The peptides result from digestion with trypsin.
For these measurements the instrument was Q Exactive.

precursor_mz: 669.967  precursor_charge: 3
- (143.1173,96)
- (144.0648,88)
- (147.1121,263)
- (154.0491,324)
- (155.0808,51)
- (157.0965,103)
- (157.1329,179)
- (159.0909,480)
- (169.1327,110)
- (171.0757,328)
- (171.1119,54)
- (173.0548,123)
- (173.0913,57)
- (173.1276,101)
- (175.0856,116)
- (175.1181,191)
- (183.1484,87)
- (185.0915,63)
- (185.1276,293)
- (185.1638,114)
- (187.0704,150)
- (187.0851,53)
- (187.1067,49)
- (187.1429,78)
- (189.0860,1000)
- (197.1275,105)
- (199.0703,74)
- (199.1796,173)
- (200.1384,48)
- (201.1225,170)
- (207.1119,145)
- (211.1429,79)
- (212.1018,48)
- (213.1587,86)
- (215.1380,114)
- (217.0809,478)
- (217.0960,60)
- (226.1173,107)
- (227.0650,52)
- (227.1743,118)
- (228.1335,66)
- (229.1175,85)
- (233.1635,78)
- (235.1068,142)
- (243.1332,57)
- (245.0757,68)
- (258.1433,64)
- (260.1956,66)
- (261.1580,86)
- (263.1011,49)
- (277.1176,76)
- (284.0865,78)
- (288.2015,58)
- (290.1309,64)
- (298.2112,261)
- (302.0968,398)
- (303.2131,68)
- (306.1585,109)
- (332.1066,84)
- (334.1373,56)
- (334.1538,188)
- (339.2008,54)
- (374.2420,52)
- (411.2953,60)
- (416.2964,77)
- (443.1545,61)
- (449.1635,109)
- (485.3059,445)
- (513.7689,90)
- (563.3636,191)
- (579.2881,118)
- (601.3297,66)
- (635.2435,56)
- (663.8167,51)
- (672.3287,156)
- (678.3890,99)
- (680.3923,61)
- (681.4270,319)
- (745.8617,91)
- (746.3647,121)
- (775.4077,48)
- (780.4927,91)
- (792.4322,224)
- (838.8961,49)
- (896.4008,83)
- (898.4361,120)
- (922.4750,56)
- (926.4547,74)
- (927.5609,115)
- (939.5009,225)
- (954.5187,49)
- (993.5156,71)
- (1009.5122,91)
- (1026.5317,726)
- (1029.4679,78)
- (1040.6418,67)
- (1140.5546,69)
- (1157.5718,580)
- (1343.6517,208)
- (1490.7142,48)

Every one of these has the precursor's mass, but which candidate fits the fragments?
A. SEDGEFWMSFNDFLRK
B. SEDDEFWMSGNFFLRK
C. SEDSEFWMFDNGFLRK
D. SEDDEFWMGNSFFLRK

Answer: A

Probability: 99%
Fragment assignments: a(2) at 189.0860; y(8) at 1026.5317; y(9) at 1157.5718; immonium W at 159.0909; b(2) at 217.0809; internal EDG at 302.0968; y(1) at 147.1121; y(7) at 939.5009; y(6) at 792.4322; y(10) at 1343.6517; y(4) at 563.3636; internal FW at 334.1538; y(10)^2 at 672.3287; internal GE at 187.0704; internal SF-28 at 207.1119; internal SF at 235.1068; internal DG at 173.0548; y(11)^2 isotope at 746.3647; y(9)^2 at 579.2881; internal FW-28 at 306.1585; internal DGEF at 449.1635; y(5) at 678.3890; y(11)^2 at 745.8617; y(8)-17 at 1009.5122; y(8)^2 at 513.7689; internal FL at 261.1580; b(3) at 332.1066; y(14)^2 at 896.4008; internal FL-28 at 233.1635; internal EDG-18 at 284.0865; y(3) at 416.2964; internal EF at 277.1176; b(2)-18 at 199.0703; y(9)-17 at 1140.5546; internal ED at 245.0757; y(2) at 303.2131; internal SF-18 at 217.0960; y(7)-17 at 922.4750; internal GEF at 334.1373; internal ED-18 at 227.0650; y(10)-17^2 at 663.8167; y(13)^2 at 838.8961; internal DF at 263.1011; y(3)-17^2 at 200.1384; y(11) at 1490.7142; y(6)-17 at 775.4077